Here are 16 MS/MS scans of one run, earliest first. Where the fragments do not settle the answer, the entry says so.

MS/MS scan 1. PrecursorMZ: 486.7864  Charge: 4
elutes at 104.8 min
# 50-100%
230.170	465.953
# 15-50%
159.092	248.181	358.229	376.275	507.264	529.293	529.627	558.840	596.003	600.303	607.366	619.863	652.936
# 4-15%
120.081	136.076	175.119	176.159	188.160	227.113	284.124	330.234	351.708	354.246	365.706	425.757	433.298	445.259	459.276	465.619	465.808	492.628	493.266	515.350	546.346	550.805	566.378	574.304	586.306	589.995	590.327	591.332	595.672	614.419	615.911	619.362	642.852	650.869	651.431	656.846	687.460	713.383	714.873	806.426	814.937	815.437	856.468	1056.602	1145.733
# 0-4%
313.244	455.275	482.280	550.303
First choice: (+229.16)-QESRPGEWLVRK(+229.16) selected as M+1
Confidence: secure, 99%
Alternative assignments: nothing close
Elemental formula: C81[13C]8H145N23[15N]2O23
Ion assignments:
mz,ion
376.275,y1
465.808,y5++
558.840,y7++
607.366,y8++
358.229,b1
574.304,b3
365.706,b4++
507.264,b7++
600.303,b8++
656.846,b9++
515.350,y2-NH3
614.419,y3-NH3
713.383,b4-NH3
330.234,a1
459.276,a2
482.280,p-NH3++++
284.124,internal-PGE
159.092,immonium W
230.170,whole tag

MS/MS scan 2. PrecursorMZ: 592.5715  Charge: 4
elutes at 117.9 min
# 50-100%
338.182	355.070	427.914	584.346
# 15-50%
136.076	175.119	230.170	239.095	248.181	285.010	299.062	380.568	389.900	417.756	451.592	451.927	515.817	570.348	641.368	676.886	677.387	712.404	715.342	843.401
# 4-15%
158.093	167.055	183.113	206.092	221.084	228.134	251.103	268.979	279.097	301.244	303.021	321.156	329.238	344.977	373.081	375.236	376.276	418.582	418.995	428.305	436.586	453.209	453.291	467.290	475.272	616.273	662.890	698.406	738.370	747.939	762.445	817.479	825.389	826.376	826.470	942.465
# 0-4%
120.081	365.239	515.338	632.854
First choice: (+229.16)-VVSYRVPHNAAVQVYDYR selected as M+2
Confidence: secure, 99%
Alternative assignments: nothing close
Elemental formula: C105[13C]4H166N29[15N]O29
Ion assignments:
mz,ion
175.119,y1
338.182,y2
453.209,y3
616.273,y4
715.342,y5
843.401,y6
942.465,y7
329.238,b1
428.305,b2
515.338,b3
417.756,b5++
467.290,b6++
515.817,b7++
584.346,b8++
389.900,b8+++
641.368,b9++
427.914,b9+++
676.886,b10++
451.592,b10+++
712.404,b11++
475.272,b11+++
158.093,y1-NH3
321.156,y2-NH3
825.389,y6-H2O
826.376,y6-NH3
817.479,b5-NH3
632.854,b9-NH3++
301.244,a1
228.134,internal-VQ
251.103,internal-SY
279.097,internal-YD
136.076,immonium Y
230.170,whole tag
451.927,b10+++ 13C
677.387,b10++ 13C

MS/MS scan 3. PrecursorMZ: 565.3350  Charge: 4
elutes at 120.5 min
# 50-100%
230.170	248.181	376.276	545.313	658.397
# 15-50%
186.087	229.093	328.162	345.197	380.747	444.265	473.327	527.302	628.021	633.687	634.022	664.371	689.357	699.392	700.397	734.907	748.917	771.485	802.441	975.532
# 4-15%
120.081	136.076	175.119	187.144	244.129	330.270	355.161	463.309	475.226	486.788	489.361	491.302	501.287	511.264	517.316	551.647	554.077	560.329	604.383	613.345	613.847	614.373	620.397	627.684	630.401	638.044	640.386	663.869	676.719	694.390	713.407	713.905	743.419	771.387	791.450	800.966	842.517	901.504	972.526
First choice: (+229.16)-DVTILAATNRPDRIDK(+229.16) selected as M+2
Confidence: secure, 99%
Alternative assignments: nothing close
Elemental formula: C92[13C]8H172N26[15N]2O30
Ion assignments:
mz,ion
376.276,y1
491.302,y2
604.383,y3
380.747,y4++
486.788,y6++
743.419,y11++
638.044,y15+++
345.197,b1
444.265,b2
545.313,b3
658.397,b4
771.485,b5
842.517,b6
748.917,b12++
551.647,b13+++
627.684,b15+++
613.345,y8-NH3++
663.869,y9-NH3++
699.392,y10-NH3++
734.907,y11-NH3++
791.450,y12-NH3++
527.302,b3-H2O
640.386,b4-H2O
517.316,a3
630.401,a4
560.329,p-H2O++++
244.129,internal-AAT
230.170,whole tag
613.847,y8-NH3++ 13C
628.021,b15+++ 13C
664.371,y9-NH3++ 13C

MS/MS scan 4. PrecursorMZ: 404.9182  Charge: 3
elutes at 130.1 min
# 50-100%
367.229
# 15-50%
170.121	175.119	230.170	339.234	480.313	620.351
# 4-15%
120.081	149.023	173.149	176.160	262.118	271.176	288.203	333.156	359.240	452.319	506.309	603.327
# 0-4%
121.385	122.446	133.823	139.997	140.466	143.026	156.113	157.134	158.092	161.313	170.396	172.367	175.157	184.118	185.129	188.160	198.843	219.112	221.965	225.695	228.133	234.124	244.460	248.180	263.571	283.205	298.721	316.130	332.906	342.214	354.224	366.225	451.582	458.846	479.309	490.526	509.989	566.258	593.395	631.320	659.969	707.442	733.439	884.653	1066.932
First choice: (+229.16)-HILNFALR
Confidence: secure, 99%
Alternative assignments: nothing close
Elemental formula: C54[13C]4H94N15[15N]O12
Precursor error: -1.1 ppm
Ion assignments:
mz,ion
175.119,y1
288.203,y2
359.240,y3
506.309,y4
620.351,y5
733.439,y6
367.229,b1
184.118,b1++
480.313,b2
593.395,b3
707.442,b4
354.224,b4++
158.092,y1-NH3
271.176,y2-NH3
342.214,y3-NH3
603.327,y5-NH3
339.234,a1
452.319,a2
157.134,internal-AL-CO
185.129,internal-AL
219.112,internal-FA
228.133,internal-LN
234.124,internal-NF-CO
262.118,internal-NF
333.156,internal-NFA
120.081,immonium F
230.170,whole tag

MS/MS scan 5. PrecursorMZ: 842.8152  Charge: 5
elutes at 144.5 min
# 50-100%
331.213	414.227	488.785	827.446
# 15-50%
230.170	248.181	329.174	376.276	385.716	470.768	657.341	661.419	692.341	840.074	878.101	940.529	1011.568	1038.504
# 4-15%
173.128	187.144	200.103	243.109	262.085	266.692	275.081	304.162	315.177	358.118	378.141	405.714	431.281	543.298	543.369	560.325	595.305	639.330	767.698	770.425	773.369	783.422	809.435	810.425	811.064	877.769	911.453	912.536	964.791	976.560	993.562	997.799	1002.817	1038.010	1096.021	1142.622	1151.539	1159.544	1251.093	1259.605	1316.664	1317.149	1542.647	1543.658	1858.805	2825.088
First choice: (+229.16)-TM(+15.99)ENLGLAQNC(+57.02)TISIQDYEVFRC(+57.02)EDSLDERK(+229.16) selected as M+1
Confidence: probable, 85%
Alternative assignments: nothing close
Elemental formula: C171[13C]8H288N46[15N]2O62S3
Ion assignments:
mz,ion
376.276,y1
266.692,y2++
661.419,y3
976.560,y6
488.785,y6++
1038.010,y14++
692.341,y14+++
1159.544,y16++
773.369,y16+++
811.064,y17+++
1259.605,y18++
840.074,y18+++
877.769,y19+++
911.453,y20+++
964.791,y21+++
1002.817,y22+++
1251.093,y18-NH3++
543.298,b3-CH4SO
657.341,b4-CH4SO
770.425,b5-CH4SO
827.446,b6-CH4SO
940.529,b7-CH4SO
1011.568,b8-CH4SO
230.170,whole tag
878.101,y19+++ 13C
1038.504,y14++ 13C

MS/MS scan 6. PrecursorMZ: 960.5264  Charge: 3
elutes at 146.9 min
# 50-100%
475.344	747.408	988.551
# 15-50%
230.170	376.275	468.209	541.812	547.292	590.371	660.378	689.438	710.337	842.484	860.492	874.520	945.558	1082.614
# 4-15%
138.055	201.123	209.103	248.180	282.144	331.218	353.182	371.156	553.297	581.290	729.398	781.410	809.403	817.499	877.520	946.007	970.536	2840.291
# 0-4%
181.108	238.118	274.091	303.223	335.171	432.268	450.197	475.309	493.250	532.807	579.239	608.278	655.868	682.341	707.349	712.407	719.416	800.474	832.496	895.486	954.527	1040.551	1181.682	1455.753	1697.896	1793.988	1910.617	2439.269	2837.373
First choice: (+229.16)-TTDLSIQPPSADLEVHAGQVDVK(+229.16) selected as M+1
Confidence: secure, 99%
Alternative assignments: nothing close
Elemental formula: C120[13C]8H210N30[15N]2O42
Ion assignments:
mz,ion
376.275,y1
475.344,y2
590.371,y3
689.438,y4
817.499,y5
874.520,y6
945.558,y7
1082.614,y8
541.812,y8++
1181.682,y9
655.868,y10++
712.407,y11++
946.007,y16++
331.218,b1
432.268,b2
547.292,b3
660.378,b4
747.408,b5
860.492,b6
988.551,b7
1455.753,b12
800.474,y5-NH3
532.807,y8-H2O++
729.398,b5-H2O
842.484,b6-H2O
970.536,b7-H2O
303.223,a1
719.416,a5
832.496,a6
181.108,internal-HA-CO
201.123,internal-LS
209.103,internal-HA
282.144,internal-PPS
353.182,internal-PPSA
371.156,internal-PSAD
468.209,internal-PPSAD
581.290,internal-PPSADL
230.170,whole tag

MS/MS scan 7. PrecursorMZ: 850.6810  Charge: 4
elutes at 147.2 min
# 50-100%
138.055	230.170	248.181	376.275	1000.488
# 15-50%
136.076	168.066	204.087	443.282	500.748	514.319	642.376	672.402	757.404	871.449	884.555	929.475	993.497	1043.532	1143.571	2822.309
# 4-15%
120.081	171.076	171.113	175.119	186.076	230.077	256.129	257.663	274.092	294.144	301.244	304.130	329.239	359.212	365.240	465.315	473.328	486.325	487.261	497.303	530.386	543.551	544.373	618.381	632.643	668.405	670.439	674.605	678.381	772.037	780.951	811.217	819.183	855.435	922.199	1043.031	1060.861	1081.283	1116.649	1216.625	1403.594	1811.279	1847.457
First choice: (+229.16)-VNAQDNELSNVEFHC(+57.02)GRAEDLVPTLVSR selected as M+1
Confidence: secure, 99%
Alternative assignments: nothing close
Elemental formula: C141[13C]4H233N42[15N]O49S
Ion assignments:
mz,ion
175.119,y1
672.402,y6
884.555,y8
678.381,y12++
855.435,y15++
993.497,y17++
1043.031,y18++
1143.571,y20++
329.239,b1
443.282,b2
514.319,b3
642.376,b4
757.404,b5
871.449,b6
1000.488,b7
301.244,a1
486.325,a3
120.081,immonium F
230.170,whole tag
1043.532,y18++ 13C

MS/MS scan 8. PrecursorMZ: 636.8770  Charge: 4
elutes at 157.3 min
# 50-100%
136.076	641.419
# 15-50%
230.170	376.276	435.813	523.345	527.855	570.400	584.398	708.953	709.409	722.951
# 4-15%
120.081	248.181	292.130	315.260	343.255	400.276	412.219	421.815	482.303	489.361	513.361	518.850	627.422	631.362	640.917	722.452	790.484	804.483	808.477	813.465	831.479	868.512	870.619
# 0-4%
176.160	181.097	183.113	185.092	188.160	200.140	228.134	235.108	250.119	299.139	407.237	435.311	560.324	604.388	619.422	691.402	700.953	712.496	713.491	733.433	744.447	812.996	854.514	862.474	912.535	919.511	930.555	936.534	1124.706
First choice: (+229.16)-LGIK(+229.16)PSINYYQVADFK(+229.16) selected as M+1
Confidence: secure, 99%
Alternative assignments: nothing close
Elemental formula: C112[13C]12H194N23[15N]3O30
Ion assignments:
mz,ion
376.276,y1
523.345,y2
709.409,y4
808.477,y5
936.534,y6
343.255,b1
400.276,b2
513.361,b3
870.619,b4
435.813,b4++
527.855,b6++
584.398,b7++
641.419,b8++
722.951,b9++
804.483,b10++
868.512,b11++
691.402,y4-H2O
919.511,y6-NH3
518.850,b6-H2O++
315.260,a1
185.092,internal-PS
200.140,internal-IN-CO
228.134,internal-IN
292.130,internal-YQ
412.219,internal-PSIN
120.081,immonium F
136.076,immonium Y
230.170,whole tag

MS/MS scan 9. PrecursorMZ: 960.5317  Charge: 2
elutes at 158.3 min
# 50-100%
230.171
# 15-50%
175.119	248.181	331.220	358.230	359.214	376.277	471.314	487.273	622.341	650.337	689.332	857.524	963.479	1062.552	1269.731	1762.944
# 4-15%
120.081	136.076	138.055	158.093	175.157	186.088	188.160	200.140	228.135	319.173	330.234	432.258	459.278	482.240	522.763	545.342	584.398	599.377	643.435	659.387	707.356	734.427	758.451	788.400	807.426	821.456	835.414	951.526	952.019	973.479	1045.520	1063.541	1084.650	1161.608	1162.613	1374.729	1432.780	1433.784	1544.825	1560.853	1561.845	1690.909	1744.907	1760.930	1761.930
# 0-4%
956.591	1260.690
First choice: (+229.16)-EQYGQQVVVNLLGSR selected as M+1
Confidence: secure, 99%
Alternative assignments: nothing close
Elemental formula: C81[13C]4H140N23[15N]O26
Ion assignments:
mz,ion
175.119,y1
319.173,y3
432.258,y4
545.342,y5
659.387,y6
758.451,y7
857.524,y8
956.591,y9
1084.650,y10
1269.731,y12
1560.853,y14
359.214,b1
487.273,b2
650.337,b3
707.356,b4
835.414,b5
963.479,b6
1062.552,b7
1161.608,b8
1260.690,b9
1374.729,b10
158.093,y1-NH3
1045.520,b7-NH3
331.220,a1
459.278,a2
622.341,a3
807.426,a5
951.526,p-NH3++
186.088,internal-GQ
200.140,internal-QV-CO
228.135,internal-QV
136.076,immonium Y
230.171,whole tag
1162.613,b8 13C
1561.845,y14 13C

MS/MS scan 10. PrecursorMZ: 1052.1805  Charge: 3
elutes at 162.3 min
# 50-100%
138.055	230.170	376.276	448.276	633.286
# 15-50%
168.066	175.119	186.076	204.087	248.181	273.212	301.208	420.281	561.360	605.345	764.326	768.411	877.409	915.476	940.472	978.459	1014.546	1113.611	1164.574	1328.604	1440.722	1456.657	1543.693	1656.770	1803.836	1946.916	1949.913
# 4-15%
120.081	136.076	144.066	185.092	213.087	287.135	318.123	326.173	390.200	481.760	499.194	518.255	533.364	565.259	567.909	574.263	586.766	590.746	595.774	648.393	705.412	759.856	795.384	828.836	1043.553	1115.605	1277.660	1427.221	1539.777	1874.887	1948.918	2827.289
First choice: (+229.16)-C(+57.02)QDMIM(+15.99)TELTNAGDDVVVFYNDK(+229.16) selected as M+2
Confidence: favoured, 80%
Alternative assignments: (+229.16)-C(+57.02)QDMIM(+15.99)TELTN(+0.98)AGDDVVVFYNDK(+229.16) selected as M+1 (outside chance, 5%)
Ion assignments for the leading candidate:
mz,ion
376.276,y1
605.345,y3
768.411,y4
915.476,y5
1014.546,y6
1113.611,y7
390.200,b1
518.255,b2
633.286,b3
764.326,b4
877.409,b5
287.135,internal-TNA
120.081,immonium F
136.076,immonium Y
230.170,whole tag

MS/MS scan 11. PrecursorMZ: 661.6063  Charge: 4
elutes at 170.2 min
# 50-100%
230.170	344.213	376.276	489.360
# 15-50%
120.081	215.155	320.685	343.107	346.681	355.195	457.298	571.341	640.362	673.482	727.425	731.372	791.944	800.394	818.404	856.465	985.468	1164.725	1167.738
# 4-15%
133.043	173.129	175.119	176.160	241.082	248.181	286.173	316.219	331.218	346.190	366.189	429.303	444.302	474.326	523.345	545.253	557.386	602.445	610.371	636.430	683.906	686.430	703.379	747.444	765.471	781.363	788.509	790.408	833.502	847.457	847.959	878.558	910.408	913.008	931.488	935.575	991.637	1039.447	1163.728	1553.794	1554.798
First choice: (+229.16)-NINC(+57.02)SIEESFQRFDAILK(+229.16) selected as M+1
Confidence: secure, 99%
Alternative assignments: nothing close
Elemental formula: C111[13C]8H190N28[15N]2O35S
Ion assignments:
mz,ion
376.276,y1
489.360,y2
602.445,y3
673.482,y4
788.509,y5
935.575,y6
610.371,y8++
683.906,y9++
727.425,y10++
791.944,y11++
856.465,y12++
913.008,y13++
344.213,b1
457.298,b2
571.341,b3
731.372,b4
818.404,b5
931.488,b6
985.468,b14++
847.457,y12-H2O++
847.959,y12-NH3++
800.394,b5-H2O
316.219,a1
429.303,a2
703.379,a4
790.408,a5
120.081,immonium F
133.043,immonium C(cam)
230.170,whole tag

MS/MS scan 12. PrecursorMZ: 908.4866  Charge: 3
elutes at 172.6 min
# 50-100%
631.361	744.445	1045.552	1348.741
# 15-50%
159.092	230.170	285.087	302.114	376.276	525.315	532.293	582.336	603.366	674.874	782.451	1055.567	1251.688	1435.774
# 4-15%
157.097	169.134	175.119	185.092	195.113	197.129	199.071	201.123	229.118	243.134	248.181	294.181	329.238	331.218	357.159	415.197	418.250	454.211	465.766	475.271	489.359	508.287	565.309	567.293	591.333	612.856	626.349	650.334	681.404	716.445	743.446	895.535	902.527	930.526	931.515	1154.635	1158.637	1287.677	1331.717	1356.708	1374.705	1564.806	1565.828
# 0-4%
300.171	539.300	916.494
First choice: (+229.16)-TSGGVLWDLESPPVC(+57.02)LTVGPGPVR selected as M+1
Confidence: secure, 99%
Alternative assignments: nothing close
Elemental formula: C119[13C]4H197N30[15N]O36S
Ion assignments:
mz,ion
175.119,y1
525.315,y5
582.336,y6
681.404,y7
782.451,y8
895.535,y9
1055.567,y10
1154.635,y11
1251.688,y12
626.349,y12++
1348.741,y13
674.874,y13++
1435.774,y14
1564.806,y15
331.218,b1
418.250,b2
475.271,b3
532.293,b4
631.361,b5
744.445,b6
930.526,b7
1045.552,b8
1158.637,b9
1287.677,b10
1374.705,b11
508.287,y5-NH3
565.309,y6-NH3
1331.717,y13-NH3
1356.708,b11-H2O
603.366,a5
716.445,a6
902.527,a7
157.097,internal-GV
169.134,internal-PV-CO
185.092,internal-SP
195.113,internal-PP
197.129,internal-PV
201.123,internal-TV
229.118,internal-DL
243.134,internal-LE
294.181,internal-PPV
300.171,internal-LW
302.114,internal-WD
357.159,internal-PVC(+57.02)
415.197,internal-LWD
454.211,internal-PPVC(+57.02)
567.293,internal-PPVC(+57.02)L
159.092,immonium W
230.170,whole tag

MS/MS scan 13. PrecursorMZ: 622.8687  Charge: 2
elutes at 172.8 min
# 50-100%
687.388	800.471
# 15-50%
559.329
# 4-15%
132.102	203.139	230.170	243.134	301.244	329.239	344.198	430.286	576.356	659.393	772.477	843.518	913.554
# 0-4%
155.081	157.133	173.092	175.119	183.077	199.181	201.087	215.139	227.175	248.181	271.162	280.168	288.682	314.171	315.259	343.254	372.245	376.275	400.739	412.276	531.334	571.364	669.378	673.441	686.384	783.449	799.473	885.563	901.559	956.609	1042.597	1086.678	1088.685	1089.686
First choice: (+229.16)-VTEQLIEAI
Confidence: secure, 99%
Alternative assignments: nothing close
Elemental formula: C53[13C]4H98N11[15N]O18
Precursor error: +0.2 ppm
Ion assignments:
mz,ion
132.102,y1
203.139,y2
329.239,b1
430.286,b2
559.329,b3
687.388,b4
800.471,b5
913.554,b6
1042.597,b7
314.171,y3-H2O
412.276,b2-H2O
669.378,b4-H2O
783.449,b5-NH3
301.244,a1
531.334,a3
659.393,a4
772.477,a5
885.563,a6
173.092,internal-EA-CO
183.077,internal-EA-H2O
199.181,internal-LI-CO
201.087,internal-EA
215.139,internal-IE-CO
227.175,internal-LI
243.134,internal-IE
230.170,whole tag

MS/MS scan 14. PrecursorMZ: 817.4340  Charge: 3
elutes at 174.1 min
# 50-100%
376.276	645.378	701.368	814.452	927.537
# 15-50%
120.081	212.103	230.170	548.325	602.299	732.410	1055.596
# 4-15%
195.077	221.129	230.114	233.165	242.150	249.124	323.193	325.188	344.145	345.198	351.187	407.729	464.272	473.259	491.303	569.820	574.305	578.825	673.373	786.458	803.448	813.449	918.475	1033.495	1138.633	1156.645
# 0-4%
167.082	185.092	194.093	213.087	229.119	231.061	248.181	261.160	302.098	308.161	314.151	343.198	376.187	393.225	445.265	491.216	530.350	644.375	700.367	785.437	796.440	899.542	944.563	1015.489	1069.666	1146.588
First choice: (+229.16)-DQEVLLQTFLDDASPGDK(+229.16) selected as M+1
Confidence: secure, 99%
Alternative assignments: nothing close
Elemental formula: C102[13C]8H175N23[15N]2O37
Ion assignments:
mz,ion
376.276,y1
491.303,y2
548.325,y3
645.378,y4
323.193,y4++
732.410,y5
803.448,y6
918.475,y7
1033.495,y8
1146.588,y9
345.198,b1
473.259,b2
602.299,b3
701.368,b4
814.452,b5
927.537,b6
1055.596,b7
1156.645,b8
785.437,y6-H2O
393.225,y6-H2O++
1015.489,y8-H2O
796.440,b5-H2O
1138.633,b8-H2O
445.265,a2
574.305,a3
673.373,a4
786.458,a5
899.542,a6
167.082,internal-SP-H2O
185.092,internal-SP
212.103,internal-QT-H2O
221.129,internal-TF-CO
229.119,internal-EV
230.114,internal-QT
231.061,internal-DD
233.165,internal-FL-CO
242.150,internal-LQ
249.124,internal-TF
261.160,internal-FL
302.098,internal-DDA
325.188,internal-LQT-H2O
343.198,internal-LQT
344.145,internal-LDD
376.187,internal-FLD
491.216,internal-FLDD
120.081,immonium F
230.170,whole tag

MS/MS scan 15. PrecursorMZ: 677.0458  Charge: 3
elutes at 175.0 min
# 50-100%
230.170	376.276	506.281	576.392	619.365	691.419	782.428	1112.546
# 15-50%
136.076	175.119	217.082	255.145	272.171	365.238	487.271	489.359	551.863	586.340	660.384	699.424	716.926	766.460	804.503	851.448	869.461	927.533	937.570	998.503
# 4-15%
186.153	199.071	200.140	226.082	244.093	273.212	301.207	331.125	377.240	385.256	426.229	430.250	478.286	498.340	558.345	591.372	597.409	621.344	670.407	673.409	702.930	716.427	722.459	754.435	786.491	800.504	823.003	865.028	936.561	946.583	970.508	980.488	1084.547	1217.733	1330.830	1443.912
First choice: (+229.16)-FEIYSENILN(+0.98)SLK(+229.16)
Confidence: secure, 99%
Alternative assignments: nothing close
Elemental formula: C88[13C]8H151N17[15N]2O28
Precursor error: -1.4 ppm
Ion assignments:
mz,ion
376.276,y1
489.359,y2
576.392,y3
691.419,y4
804.503,y5
377.240,b1
506.281,b2
619.365,b3
782.428,b4
869.461,b5
998.503,b6
1112.546,b7
673.409,y4-H2O
786.491,y5-H2O
851.448,b5-H2O
980.488,b6-H2O
478.286,a2
591.372,a3
754.435,a4
970.508,a6
1084.547,a7
199.071,internal-SE-H2O
217.082,internal-SE
226.082,internal-EN-H2O
244.093,internal-EN
331.125,internal-SEN
136.076,immonium Y
230.170,whole tag

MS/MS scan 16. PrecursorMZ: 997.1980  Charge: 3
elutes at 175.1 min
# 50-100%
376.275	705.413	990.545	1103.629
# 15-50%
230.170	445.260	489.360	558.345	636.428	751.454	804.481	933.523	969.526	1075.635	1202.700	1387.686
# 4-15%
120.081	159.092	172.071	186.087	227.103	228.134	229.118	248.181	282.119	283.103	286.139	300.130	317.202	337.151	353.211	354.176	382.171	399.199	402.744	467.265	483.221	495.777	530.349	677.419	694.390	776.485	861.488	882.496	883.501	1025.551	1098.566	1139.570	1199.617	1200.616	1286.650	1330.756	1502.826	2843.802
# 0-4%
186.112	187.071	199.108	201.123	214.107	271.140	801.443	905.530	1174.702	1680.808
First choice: (+229.16)-SQLFVEGLVQGN(+0.98)VTSTESMDFLK(+229.16) selected as M+1
Confidence: uncertain, 55%
Alternative assignments: (+229.16)-SQLFVEGLVQGNVTSTESMDFLK(+229.16) selected as M+2 (outside chance, 35%)
Ion assignments for the leading candidate:
mz,ion
376.275,y1
489.360,y2
636.428,y3
751.454,y4
882.496,y5
969.526,y6
1098.566,y7
1199.617,y8
1286.650,y9
1387.686,y10
317.202,b1
445.260,b2
558.345,b3
705.413,b4
804.481,b5
933.523,b6
990.545,b7
1103.629,b8
1202.700,b9
1330.756,b10
530.349,a3
677.419,a4
776.485,a5
905.530,a6
1075.635,a8
1174.702,a9
186.087,internal-QG
187.071,internal-EG
201.123,internal-VT
228.134,internal-VQ
229.118,internal-VE
286.139,internal-VEG
120.081,immonium F
230.170,whole tag
883.501,y5 13C
1200.616,y8 13C

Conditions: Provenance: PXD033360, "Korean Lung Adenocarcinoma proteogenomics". Sample from Homo sapiens. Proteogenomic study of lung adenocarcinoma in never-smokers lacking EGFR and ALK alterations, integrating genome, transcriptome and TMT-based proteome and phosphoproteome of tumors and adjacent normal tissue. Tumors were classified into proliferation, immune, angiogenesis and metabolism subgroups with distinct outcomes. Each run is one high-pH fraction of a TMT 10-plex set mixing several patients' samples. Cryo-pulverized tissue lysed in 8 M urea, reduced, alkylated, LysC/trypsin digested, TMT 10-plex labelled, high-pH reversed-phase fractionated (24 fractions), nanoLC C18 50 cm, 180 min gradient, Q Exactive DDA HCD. Sample conditions: material: lung tissue; clinical group: never-smoker lung adenocarcinoma without EGFR or ALK alteration; extract: tryptic peptides, high-pH reversed-phase fraction, global proteome; fraction: 4. The peptides come from proteins digested with trypsin. The spectra come from Q Exactive, and fragmentation was by HCD.